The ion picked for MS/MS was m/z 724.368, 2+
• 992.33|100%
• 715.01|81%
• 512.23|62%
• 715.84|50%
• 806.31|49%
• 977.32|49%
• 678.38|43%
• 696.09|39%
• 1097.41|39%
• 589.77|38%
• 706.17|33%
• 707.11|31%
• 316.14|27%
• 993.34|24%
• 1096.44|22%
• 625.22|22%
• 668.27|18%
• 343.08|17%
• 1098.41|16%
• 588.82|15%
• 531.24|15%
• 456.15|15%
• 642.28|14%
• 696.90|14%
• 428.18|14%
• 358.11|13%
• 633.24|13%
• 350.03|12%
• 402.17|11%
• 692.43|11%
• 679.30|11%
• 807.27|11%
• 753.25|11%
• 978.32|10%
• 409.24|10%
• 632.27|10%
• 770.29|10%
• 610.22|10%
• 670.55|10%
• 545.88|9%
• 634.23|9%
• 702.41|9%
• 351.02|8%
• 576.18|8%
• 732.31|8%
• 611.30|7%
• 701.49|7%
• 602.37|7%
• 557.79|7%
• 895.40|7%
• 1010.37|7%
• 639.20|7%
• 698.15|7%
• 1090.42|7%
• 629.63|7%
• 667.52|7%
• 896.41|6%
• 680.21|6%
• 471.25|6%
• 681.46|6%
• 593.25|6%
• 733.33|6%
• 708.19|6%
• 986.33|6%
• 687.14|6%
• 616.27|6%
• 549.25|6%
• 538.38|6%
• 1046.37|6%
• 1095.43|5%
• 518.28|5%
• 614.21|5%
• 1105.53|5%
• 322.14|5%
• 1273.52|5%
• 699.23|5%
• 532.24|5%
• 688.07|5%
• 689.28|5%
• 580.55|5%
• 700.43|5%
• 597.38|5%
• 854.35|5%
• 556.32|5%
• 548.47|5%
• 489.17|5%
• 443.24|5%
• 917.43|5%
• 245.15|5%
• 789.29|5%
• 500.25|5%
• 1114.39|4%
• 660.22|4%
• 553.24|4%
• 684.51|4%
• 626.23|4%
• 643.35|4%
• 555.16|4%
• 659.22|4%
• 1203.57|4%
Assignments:
m/z 402.17: y3 +NLR
m/z 531.24: y4 +E
m/z 678.38: y5 +F
m/z 806.31: y6 +Q
m/z 992.33: y7 +W
m/z 1105.53: y8 +L
m/z 553.24: y8++
m/z 610.22: y9++ +N
m/z 668.27: y10++ +D
m/z 343.08: b3 +IDN
m/z 456.15: b4 +L
m/z 642.28: b5 +W
m/z 770.29: b6 +Q
m/z 917.43: b7 +F
m/z 1046.37: b8 +E
m/z 1273.52: b10 +NL
m/z 660.22: y5-H2O
m/z 789.29: y6-NH3
m/z 625.22: b5-NH3
m/z 753.25: b6-NH3
m/z 428.18: a4
m/z 614.21: a5
m/z 715.01: prec-H2O++
m/z 532.24: y4 isotope
m/z 626.23: b5-NH3 isotope
m/z 643.35: b5 isotope
m/z 679.30: y5 isotope
m/z 807.27: y6 isotope
m/z 993.34: y7 isotope
First choice: IDNLWQFENLR (confidence 99%)
Matched intensity: 39%
Bonds covered: 9 of 10

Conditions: Recorded for this sample: run type: standard; material: synthetic tryptic peptide pool. Peptides were fragmented with CID and the spectra were recorded on Orbitrap Fusion ETD. Low-resolution MS/MS; allow 0.5 m/z on fragment masses. No biological sample was used; the peptides were synthesised.